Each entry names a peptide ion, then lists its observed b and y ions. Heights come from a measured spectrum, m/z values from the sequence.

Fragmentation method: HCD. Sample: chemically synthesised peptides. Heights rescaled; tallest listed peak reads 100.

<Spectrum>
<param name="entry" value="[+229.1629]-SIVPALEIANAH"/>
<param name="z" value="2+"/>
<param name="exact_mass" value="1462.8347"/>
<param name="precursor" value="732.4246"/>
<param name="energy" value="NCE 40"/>
<mass>156.077 227.114 317.202 341.157 412.194 430.286 525.278 529.355 626.407 697.445 810.529 935.495 939.571 1052.655 1123.692 1237.735 1308.772</mass>
<height>94 26 26 9 7 58 2 100 3 45 20 2 37 4 2 2 1</height>
<assignment>"y1" "y2" "b1" "y3" "y4" "b2" "y5" "b3" "b4" "b5" "b6" "y9" "b7" "b8" "b9" "b10" "b11"</assignment>
</Spectrum>

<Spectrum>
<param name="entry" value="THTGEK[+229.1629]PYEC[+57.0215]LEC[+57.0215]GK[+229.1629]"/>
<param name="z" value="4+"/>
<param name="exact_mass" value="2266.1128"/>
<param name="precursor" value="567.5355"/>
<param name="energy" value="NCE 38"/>
<mass>217.152 239.114 297.168 327.517 340.162 376.276 433.297 442.245 490.772 526.226 572.303 593.328 636.825 716.840 722.370 773.382 835.455 837.903 883.484</mass>
<height>2 59 15 3 13 42 97 53 8 4 20 100 31 29 33 7 5 3 9</height>
<assignment>"y2(2+)" "b2" "y3(2+)" "b7(3+)" "b3" "y1" "y2" "b6(2+)" "b7(2+)" "b5" "b8(2+)" "y3" "b9(2+)" "b10(2+)" "y4" "b11(2+)" "y5" "b12(2+)" "b6"</assignment>
</Spectrum>

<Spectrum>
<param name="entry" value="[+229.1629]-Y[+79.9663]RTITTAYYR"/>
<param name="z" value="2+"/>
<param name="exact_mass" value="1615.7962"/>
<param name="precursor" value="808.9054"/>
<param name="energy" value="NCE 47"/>
<mass>175.119 338.182 472.744 473.200 501.246 523.268 558.786 572.283 629.301 673.330 730.349 774.378 843.433 887.462 944.480 988.510 1045.528</mass>
<height>100 15 3 18 13 9 2 11 9 9 5 6 3 6 5 6 2</height>
<assignment>"y1" "y2" "b5(2+)" "b1" "y3" "b6(2+)" "b7(2+)" "y4" "b2" "y5" "b3" "y6" "b4" "y7" "b5" "y8" "b6"</assignment>
</Spectrum>

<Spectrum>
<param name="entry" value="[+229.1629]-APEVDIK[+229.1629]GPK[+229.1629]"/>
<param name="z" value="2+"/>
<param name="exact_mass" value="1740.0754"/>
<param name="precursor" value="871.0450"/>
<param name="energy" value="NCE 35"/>
<mass>301.207 376.276 473.328 500.850 527.303 530.350 606.374 607.897 626.371 634.884 720.945 741.398 854.482 887.608 1000.692 1115.719 1211.740 1268.761 1440.883</mass>
<height>100 16 29 42 25 51 10 11 9 9 91 52 13 34 38 13 10 7 29</height>
<assignment>"b1" "y1" "y2" "y5(2+)" "b3" "y3" "b7(2+)" "y7(2+)" "b4" "b8(2+)" "y9(2+)" "b5" "b6" "y4" "y5" "y6" "b7" "b8" "y9"</assignment>
</Spectrum>

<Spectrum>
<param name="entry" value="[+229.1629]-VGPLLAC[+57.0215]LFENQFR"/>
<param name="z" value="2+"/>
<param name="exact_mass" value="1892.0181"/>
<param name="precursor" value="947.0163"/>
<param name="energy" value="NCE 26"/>
<mass>175.119 322.187 329.239 386.260 450.246 483.313 564.289 596.397 693.331 709.481 754.390 780.518 782.901 940.549 1053.633 1113.515 1184.552 1200.701 1297.636 1329.744 1443.787 1507.773 1564.794 1718.914</mass>
<height>21 7 100 37 3 2 40 19 7 38 3 23 15 10 15 18 35 11 12 25 5 22 61 5</height>
<assignment>"y1" "y2" "b1" "b2" "y3" "b3" "y4" "b4" "y5" "b5" "y12(2+)" "b6" "y13(2+)" "b7" "b8" "y8" "y9" "b9" "y10" "b10" "b11" "y12" "y13" "b13"</assignment>
</Spectrum>

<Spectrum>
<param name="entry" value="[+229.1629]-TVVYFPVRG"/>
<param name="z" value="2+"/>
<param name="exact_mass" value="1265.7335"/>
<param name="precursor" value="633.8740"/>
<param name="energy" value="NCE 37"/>
<mass>232.140 331.218 428.262 430.286 529.355 575.330 596.358 692.418 738.393 837.462 839.486 936.539 1035.608</mass>
<height>9 34 18 29 56 14 12 100 33 38 77 36 6</height>
<assignment>"y2" "b1" "y4" "b2" "b3" "y5" "b8(2+)" "b4" "y6" "y7" "b5" "b6" "b7"</assignment>
</Spectrum>

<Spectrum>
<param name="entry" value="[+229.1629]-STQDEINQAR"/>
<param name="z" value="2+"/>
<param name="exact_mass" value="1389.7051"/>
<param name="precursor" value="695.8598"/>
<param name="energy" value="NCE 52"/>
<mass>175.119 246.156 317.202 374.215 418.250 488.258 546.308 601.342 661.335 730.384 790.378 845.411 903.462</mass>
<height>72 16 33 14 24 7 21 11 100 14 31 2 2</height>
<assignment>"y1" "y2" "b1" "y3" "b2" "y4" "b3" "y5" "b4" "y6" "b5" "y7" "b6"</assignment>
</Spectrum>